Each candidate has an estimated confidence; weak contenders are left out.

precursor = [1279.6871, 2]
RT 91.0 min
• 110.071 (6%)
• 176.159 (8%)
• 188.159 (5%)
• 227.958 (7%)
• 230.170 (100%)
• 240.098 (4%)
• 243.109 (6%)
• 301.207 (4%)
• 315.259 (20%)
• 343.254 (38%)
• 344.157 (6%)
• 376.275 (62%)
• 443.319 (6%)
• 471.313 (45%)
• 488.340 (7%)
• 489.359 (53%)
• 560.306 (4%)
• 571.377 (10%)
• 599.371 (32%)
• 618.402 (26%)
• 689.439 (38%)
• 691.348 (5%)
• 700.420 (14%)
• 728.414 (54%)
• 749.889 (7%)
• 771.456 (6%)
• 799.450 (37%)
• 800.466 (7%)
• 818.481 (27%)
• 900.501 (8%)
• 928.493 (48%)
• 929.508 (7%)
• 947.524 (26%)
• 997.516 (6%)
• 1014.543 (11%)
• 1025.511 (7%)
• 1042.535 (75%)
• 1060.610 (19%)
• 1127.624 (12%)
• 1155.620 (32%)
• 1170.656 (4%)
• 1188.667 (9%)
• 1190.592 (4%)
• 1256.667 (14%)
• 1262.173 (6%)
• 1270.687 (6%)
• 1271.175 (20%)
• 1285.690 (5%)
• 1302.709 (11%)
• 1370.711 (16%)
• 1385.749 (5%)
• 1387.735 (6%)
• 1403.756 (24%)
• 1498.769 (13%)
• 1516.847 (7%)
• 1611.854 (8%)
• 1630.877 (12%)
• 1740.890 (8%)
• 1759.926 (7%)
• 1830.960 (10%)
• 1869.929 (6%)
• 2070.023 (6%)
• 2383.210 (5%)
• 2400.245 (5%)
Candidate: [TMT6plex]-LQQEAENITNQLEEAELK[TMT6plex], probability 99%
Mods: a TMT 6/10/11-plex tag on the N-terminus and a TMT 6/10/11-plex tag on K18
Elemental formula: C104[13C]8H186N26[15N]2O39
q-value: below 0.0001
Observed mass: 2557.360 Da
Residues the ladder does not order: none
Peak assignments: 230.170 -> cleaved tag, 243.109 -> int NQ, 315.259 -> a1, 343.254 -> b1, 344.157 -> int TNQ, 376.275 -> y1, 443.319 -> a2, 471.313 -> b2, 489.359 -> y2, 571.377 -> a3, 599.371 -> b3, 618.402 -> y3, 689.439 -> y4, 700.420 -> a4, 728.414 -> b4, 771.456 -> a5, 799.450 -> b5, 800.466 -> y5-H2O, 818.481 -> y5, 900.501 -> a6, 928.493 -> b6, 929.508 -> y6-H2O, 947.524 -> y6, 1014.543 -> a7, 1025.511 -> b7-NH3, 1042.535 -> b7, 1060.610 -> y7, 1127.624 -> a8, 1155.620 -> b8, 1170.656 -> y8-H2O, 1188.667 -> y8, 1256.667 -> b9, 1270.687 -> p-H2O^2, 1271.175 -> p-NH3^2, 1285.690 -> y9-NH3, 1302.709 -> y9, 1370.711 -> b10, 1385.749 -> y10-H2O, 1403.756 -> y10, 1498.769 -> b11, 1516.847 -> y11, 1611.854 -> b12, 1630.877 -> y12, 1740.890 -> b13, 1759.926 -> y13, 1830.960 -> y14, 1869.929 -> b14, 2070.023 -> b16

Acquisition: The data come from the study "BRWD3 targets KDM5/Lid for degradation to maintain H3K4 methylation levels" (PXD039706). Origin (species): Drosophila melanogaster. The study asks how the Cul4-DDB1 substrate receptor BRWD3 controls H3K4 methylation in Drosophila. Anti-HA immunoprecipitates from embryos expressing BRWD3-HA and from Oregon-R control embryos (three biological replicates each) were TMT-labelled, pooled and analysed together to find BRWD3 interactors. Sample details: material: embryos; time: 18-24 h after egg laying; extract: anti-HA immunoprecipitation; mixed conditions: BRWD3-HA IP and Oregon-R control IP, 3 replicates each. Digestion: trypsin. MS2 spectra: HCD, acquired on Orbitrap Fusion.